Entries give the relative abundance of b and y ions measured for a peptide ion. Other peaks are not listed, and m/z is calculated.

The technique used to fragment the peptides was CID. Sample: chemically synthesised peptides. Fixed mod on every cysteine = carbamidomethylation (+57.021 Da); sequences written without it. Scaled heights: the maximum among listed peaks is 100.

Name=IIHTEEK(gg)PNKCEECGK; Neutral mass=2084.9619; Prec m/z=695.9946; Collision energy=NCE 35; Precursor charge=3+
Ion m/z,Relative,ion
364.234,27,b3
465.282,9,b4
493.208,3,y4
561.239,12,y9++
588.804,6,b9++
594.325,12,b5
622.250,9,y5
652.852,36,b10++
682.308,39,y10++
723.367,9,b6
746.830,18,y11++
782.281,9,y6
797.388,3,b12++
811.351,30,y12++
861.909,88,b13++
910.376,15,y7
930.404,100,y14++
941.925,6,b14++
965.505,6,b7
970.435,6,b15++
1121.471,6,y9

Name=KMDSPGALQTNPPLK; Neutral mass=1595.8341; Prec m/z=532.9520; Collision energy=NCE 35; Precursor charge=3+
Ion m/z,Relative,ion
335.200,11,y6++
344.160,14,b7++
357.250,6,y3
375.170,6,b3
399.229,31,y7++
400.702,100,b8++
454.302,69,y4
455.771,36,y8++
462.202,11,b4
464.731,50,b9++
491.290,6,y9++
515.255,64,b10++
559.254,6,b5
568.345,36,y5
572.277,50,b11++
611.843,3,y12++
616.276,8,b6
620.803,6,b12++
669.393,78,y6
687.313,83,b7
725.872,58,b14++
734.877,6,y14++
797.452,50,y7
800.397,28,b8
928.456,8,b9

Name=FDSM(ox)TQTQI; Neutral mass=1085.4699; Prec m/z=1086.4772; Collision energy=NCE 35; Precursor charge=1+
Ion m/z,Relative,ion
489.267,3,y4
497.170,3,b4
590.314,7,y5
598.218,5,b5
726.276,38,b6
737.350,3,y6
824.382,16,y7
827.324,34,b7
955.383,100,b8

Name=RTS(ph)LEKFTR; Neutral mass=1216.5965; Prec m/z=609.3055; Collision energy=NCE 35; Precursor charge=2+
Ion m/z,Relative,ion
175.119,1,y1
258.156,5,b2
276.167,6,y2
334.144,3,b5++
423.235,6,y3
425.154,2,b3
471.726,3,b7++
480.731,4,y7++
522.250,2,b8++
531.255,5,y8++
538.238,69,b4
551.330,100,y4
667.281,8,b5
680.373,3,y5
793.457,10,y6
795.376,3,b6
942.444,1,b7
960.455,3,y7
1043.492,2,b8

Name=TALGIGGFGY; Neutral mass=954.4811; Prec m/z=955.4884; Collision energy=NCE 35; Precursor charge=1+
Ion m/z,Relative,ion
343.198,4,b4
386.171,4,y3
443.193,3,y4
456.282,9,b5
500.214,17,y5
513.303,5,b6
570.325,8,b7
613.298,14,y6
670.320,41,y7
717.393,50,b8
774.414,100,b9
783.404,66,y8
854.441,1,y9

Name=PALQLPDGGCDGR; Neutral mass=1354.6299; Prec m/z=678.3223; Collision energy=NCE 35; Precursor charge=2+
Ion m/z,Relative,ion
232.140,3,y2
282.181,5,b3
410.240,16,b4
507.198,2,y4
523.324,33,b5
564.219,1,y5
594.277,4,y11++
621.241,16,y6
629.796,1,y12++
735.404,9,b7
736.268,4,y7
833.321,100,y8
946.405,24,y9
1074.463,8,y10
1124.504,8,b11
1187.547,4,y11

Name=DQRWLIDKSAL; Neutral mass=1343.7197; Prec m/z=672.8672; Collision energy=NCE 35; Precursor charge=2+
Ion m/z,Relative,ion
244.093,4,b2
290.171,2,y3
400.194,6,b3
418.266,18,y4
473.274,1,y8++
528.285,5,b8++
533.293,17,y5
551.324,4,y9++
571.801,38,b9++
586.273,6,b4
607.320,34,b10++
615.354,100,y10++
646.377,9,y6
699.357,22,b5
759.461,2,y7
812.441,54,b6
927.468,42,b7
945.540,8,y8
1055.563,17,b8

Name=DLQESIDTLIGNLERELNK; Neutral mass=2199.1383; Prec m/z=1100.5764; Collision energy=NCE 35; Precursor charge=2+
Ion m/z,Relative,ion
357.177,3,b3
486.219,6,b4
503.282,14,y4
573.251,17,b5
593.333,8,y10++
649.875,6,y11++
659.383,22,y5
686.336,14,b6
700.399,19,y12++
757.912,11,y13++
788.426,17,y6
801.362,17,b7
814.454,8,y14++
849.439,8,b15++
857.970,31,y15++
901.510,11,y7
902.410,19,b8
913.960,22,b16++
922.492,19,y16++
970.502,17,b17++
986.521,14,y17++
1015.553,94,y8
1027.524,28,b18++
1043.063,47,y18++
1072.575,100,y9
1128.578,8,b10
1185.659,39,y10
1298.743,17,y11
1299.643,14,b12
1399.790,58,y12
1514.817,25,y13
1541.769,3,b14
1627.901,6,y14
1697.870,6,b15
1714.933,6,y15
1843.976,3,y16
1939.997,14,b17

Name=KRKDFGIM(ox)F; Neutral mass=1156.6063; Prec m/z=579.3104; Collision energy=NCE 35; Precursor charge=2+
Ion m/z,Relative,ion
285.203,5,b2
313.122,32,y2
413.298,14,b3
423.253,36,b7++
426.206,4,y3
483.227,14,y4
496.771,100,b8++
515.263,9,y8++
528.325,49,b4
630.296,25,y5
675.394,12,b5
732.415,8,b6
745.323,4,y6
845.499,62,b7
873.417,5,y7
1029.519,3,y8

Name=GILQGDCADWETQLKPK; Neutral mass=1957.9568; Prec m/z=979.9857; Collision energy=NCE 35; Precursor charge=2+
Ion m/z,Relative,ion
284.197,2,b3
372.261,14,y3
412.255,5,b4
469.277,3,b5
485.345,8,y4
515.290,1,y8++
572.803,2,y9++
584.304,7,b6
608.322,1,y10++
613.403,9,y5
688.337,11,y11++
714.451,27,y6
744.334,5,b7
745.851,8,y12++
774.362,33,y13++
815.372,9,b8
838.391,29,y14++
843.493,19,y7
858.406,2,b15++
894.933,100,y15++
906.933,3,b16++
930.399,34,b9
951.475,2,y16++
1029.573,69,y8
1116.478,10,b10
1144.600,26,y9
1215.637,15,y10
1245.521,11,b11
1346.568,7,b12
1375.667,41,y11
1474.627,8,b13
1490.694,11,y12
1547.716,40,y13
1587.711,20,b14
1675.774,6,y14
1715.806,22,b15

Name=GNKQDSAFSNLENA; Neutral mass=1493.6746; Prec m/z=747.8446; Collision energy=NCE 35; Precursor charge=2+
Ion m/z,Relative,ion
333.140,12,y3
428.225,12,b4
446.225,12,y4
525.236,4,b10++
543.252,46,b5
560.267,15,y5
581.778,8,b11++
630.284,38,b6
646.299,23,b12++
647.299,50,y6
662.312,15,y12++
701.321,54,b7
703.321,69,b13++
719.334,8,y13++
794.368,46,y7
848.390,100,b8
865.405,19,y8
935.422,31,b9
952.437,23,y9
1049.465,19,b10
1067.464,8,y10
1162.549,35,b11
1195.523,8,y11
1291.591,46,b12

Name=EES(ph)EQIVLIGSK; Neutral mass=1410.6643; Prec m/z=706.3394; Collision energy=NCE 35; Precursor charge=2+
Ion m/z,Relative,ion
234.145,4,y2
259.092,5,b2
291.166,61,y3
308.705,7,y6++
365.247,5,y7++
404.250,45,y4
426.091,5,b3
429.276,12,y8++
493.798,6,y9++
517.334,100,y5
555.133,9,b4
577.297,12,y10++
616.403,75,y6
641.818,11,y11++
683.192,33,b5
729.487,49,y7
796.276,5,b6
857.545,27,y8
895.344,10,b7
986.588,3,y9
1008.429,7,b8
1121.513,15,b9
1153.586,11,y10
1265.566,7,b11
1282.629,5,y11

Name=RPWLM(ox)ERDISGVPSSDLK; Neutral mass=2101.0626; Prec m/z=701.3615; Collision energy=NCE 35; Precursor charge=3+
Ion m/z,Relative,ion
254.161,1,b2
260.197,8,y2
493.255,2,b7++
549.288,6,y5
550.769,7,b8++
607.311,1,b9++
637.341,5,y12++
646.341,6,y6
650.827,1,b10++
679.338,5,b11++
728.872,16,b12++
802.430,2,y8
820.914,2,b14++
829.403,4,b6
831.922,1,y15++
864.430,2,b15++
921.944,100,b16++
924.962,4,y16++
973.488,7,y17++
978.486,18,b17++
1002.547,4,y10

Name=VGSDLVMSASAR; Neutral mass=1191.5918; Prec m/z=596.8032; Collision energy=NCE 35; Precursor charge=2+
Ion m/z,Relative,ion
244.129,1,b3
246.156,3,y2
333.188,13,y3
359.156,8,b4
404.225,16,y4
472.240,23,b5
491.257,40,y5
518.758,2,y10++
547.269,1,y11++
571.309,25,b6
622.298,100,y6
702.349,13,b7
721.366,64,y7
789.381,4,b8
834.450,14,y8
860.418,6,b9
947.450,1,b10
949.477,5,y9
1018.487,1,b11
1036.509,5,y10
1093.531,4,y11